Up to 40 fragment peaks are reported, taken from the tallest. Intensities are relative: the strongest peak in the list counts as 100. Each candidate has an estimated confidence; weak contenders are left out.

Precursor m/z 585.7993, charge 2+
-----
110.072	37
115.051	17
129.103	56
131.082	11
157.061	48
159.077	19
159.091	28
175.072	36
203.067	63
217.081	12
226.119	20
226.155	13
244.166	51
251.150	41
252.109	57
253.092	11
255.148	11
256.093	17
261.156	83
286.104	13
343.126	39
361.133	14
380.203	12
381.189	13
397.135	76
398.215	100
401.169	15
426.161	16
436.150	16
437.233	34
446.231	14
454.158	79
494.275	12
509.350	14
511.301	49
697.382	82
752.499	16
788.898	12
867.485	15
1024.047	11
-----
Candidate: SDTGLWLHNK
Posterior probability: 99%
PTMs: none
Monoisotopic mass: 1169.5829 Da
From protein: Negative elongation factor A (NELFA, Q9H3P2)
Residues: 7-16
Observed mass: 1169.584 Da
Residues whose order the peaks leave open: S1-D2, N9-K10
Peak identities:
-----
110.072	37 = Imm-H
115.051	17 = none
129.103	56 = y1-18
131.082	11 = int TG-28
157.061	48 = none
159.077	19 = int TG
159.091	28 = Imm-W
175.072	36 = a2
203.067	63 = b2
217.081	12 = int DT
226.119	20 = none
226.155	13 = none
244.166	51 = none
251.150	41 = int LH
252.109	57 = int HN
253.092	11 = none
255.148	11 = none
256.093	17 = none
261.156	83 = y2
286.104	13 = b3-18
343.126	39 = b4-18
361.133	14 = b4
380.203	12 = y3-18
381.189	13 = y3-17
397.135	76 = none
398.215	100 = y3
401.169	15 = none
426.161	16 = none
436.150	16 = none
437.233	34 = int WLH
446.231	14 = none
454.158	79 = none
494.275	12 = y4-17
509.350	14 = none
511.301	49 = y4
697.382	82 = y5
752.499	16 = none
788.898	12 = none
867.485	15 = y7
1024.047	11 = none
-----

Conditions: The sample under study is from Homo sapiens. MS/MS fragmentation: HCD.